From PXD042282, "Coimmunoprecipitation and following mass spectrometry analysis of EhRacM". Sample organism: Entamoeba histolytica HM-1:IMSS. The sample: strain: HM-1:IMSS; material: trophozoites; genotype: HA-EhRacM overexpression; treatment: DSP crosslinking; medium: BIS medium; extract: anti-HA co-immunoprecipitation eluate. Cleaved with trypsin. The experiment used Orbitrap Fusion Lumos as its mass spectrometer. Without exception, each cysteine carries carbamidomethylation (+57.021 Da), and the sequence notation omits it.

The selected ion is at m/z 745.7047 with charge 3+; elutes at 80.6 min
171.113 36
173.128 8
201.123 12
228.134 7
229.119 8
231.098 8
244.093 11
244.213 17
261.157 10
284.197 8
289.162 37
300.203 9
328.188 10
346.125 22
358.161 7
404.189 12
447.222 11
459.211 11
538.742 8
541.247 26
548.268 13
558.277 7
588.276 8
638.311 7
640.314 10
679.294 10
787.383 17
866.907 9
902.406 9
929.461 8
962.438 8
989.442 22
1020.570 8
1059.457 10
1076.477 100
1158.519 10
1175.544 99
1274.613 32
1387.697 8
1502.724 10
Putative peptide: TSLTESLQSLVNGDELTGENK
P(correct): 90%
Modifications: none; Calculated monoisotopic mass: 2234.0914 Da; Mass error: +0.4 ppm; Share of listed intensity explained: 49%; Backbone bonds with an ion: 6 of 20; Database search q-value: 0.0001; Protein's organism: Entamoeba histolytica; Measured neutral mass: 2234.092 Da; Residues the ladder does not order: T1-L10, G13-L16, G18-E19, N20-K21
Peak identities:
173.128	int. SL-CO
201.123	int. SL
231.098	int. TE
244.093	int. EN
261.157	y2
358.161	int. DEL
447.222	y4
538.742	y10 2+
548.268	y5
588.276	y11 2+
929.461	b9-H2O
962.438	y9
1059.457	y10-NH3
1076.477	y10
1158.519	y11-NH3
1175.544	y11
Probable second peptide in the scan: GILGYTEDLVVSSDFVHDNR/3 at m/z 746.03, with b2 171.113, b3 284.197, y2 289.162, y3 404.189, y4 541.247, y5 640.314, y6 787.383, y7 902.406, y8 989.442, y12 1387.697